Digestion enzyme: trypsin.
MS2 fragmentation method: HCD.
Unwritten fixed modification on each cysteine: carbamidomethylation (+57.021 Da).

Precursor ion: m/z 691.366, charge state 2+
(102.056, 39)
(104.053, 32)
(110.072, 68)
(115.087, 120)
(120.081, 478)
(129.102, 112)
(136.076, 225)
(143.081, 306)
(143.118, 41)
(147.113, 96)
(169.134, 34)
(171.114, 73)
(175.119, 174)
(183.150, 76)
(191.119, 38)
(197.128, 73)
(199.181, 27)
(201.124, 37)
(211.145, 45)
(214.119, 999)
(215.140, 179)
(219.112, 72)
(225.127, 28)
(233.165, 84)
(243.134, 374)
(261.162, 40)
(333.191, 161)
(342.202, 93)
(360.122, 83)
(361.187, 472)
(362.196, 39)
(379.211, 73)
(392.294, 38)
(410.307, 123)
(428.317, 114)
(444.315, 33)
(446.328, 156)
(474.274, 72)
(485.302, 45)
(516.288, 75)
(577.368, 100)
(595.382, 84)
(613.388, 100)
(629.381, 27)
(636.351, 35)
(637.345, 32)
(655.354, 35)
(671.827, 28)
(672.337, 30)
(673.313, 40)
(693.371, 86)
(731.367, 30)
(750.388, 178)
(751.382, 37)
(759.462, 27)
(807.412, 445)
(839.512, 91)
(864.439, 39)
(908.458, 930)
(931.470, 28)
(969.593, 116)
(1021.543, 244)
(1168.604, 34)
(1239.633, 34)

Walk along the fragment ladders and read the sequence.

From precursor m/z 691.366 and charge 2+, the neutral mass comes to 1380.717 Da.

y ladder (C-terminus first), start = water + proton (19.018):
y1 175.119: +156.101 = R
y3 379.211: +204.092 = a gap that fits F + G (order open)
y ion 636.351: +257.140 = a gap that fits E + K, or R + T (order open)
y ion 693.371: +57.020 = G
y ion 750.388: +57.017 = G
y ion 807.412: +57.024 = G
y ion 908.458: +101.046 = T
y ion 1021.543: +113.085 = L/I
y ion 1168.604: +147.061 = F
Between the last y ion and the whole peptide (MH+): 213.12 = a gap that fits G + R, or N + V (order open)

b ladder from the N-terminus, baseline proton = 1.007:
b ion 143.081: +142.074 = tentatively A + A
b ion 214.119: +71.038 = A
b ion 361.187: +147.068 = F
b ion 474.274: +113.087 = L/I

So far the sequence reads [gap 142.074]AFLTGGG[gap 257.140][gap 204.092]R, with masses in place of the unread parts. Each L may be isoleucine.

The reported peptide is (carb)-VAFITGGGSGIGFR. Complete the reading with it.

The gap of 142.074 is (carb)-V, calculated 142.074.
The gap of 257.140 is SGI, calculated 257.138.
The gap of 204.092 is GF, calculated 204.090.
Peptide mass: 1380.715 Da (calculated).

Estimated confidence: near certain, 99%
Fragment assignments: 115.087 a1, 120.081 immonium F, 143.081 b1, 143.118 internal-GI-CO, 171.114 internal-GI, 175.119 y1, 191.119 internal-AF-CO, 197.128 internal-IT-H2O, 214.119 b2, 215.140 internal-IT, 219.112 internal-AF, 233.165 internal-FI-CO, 261.162 internal-FI, 333.191 a3, 361.187 b3, 379.211 y3, 474.274 b4, 636.351 y6, 693.371 y7, 750.388 y8, 807.412 y9, 908.458 y10, 1021.543 y11, 1168.604 y12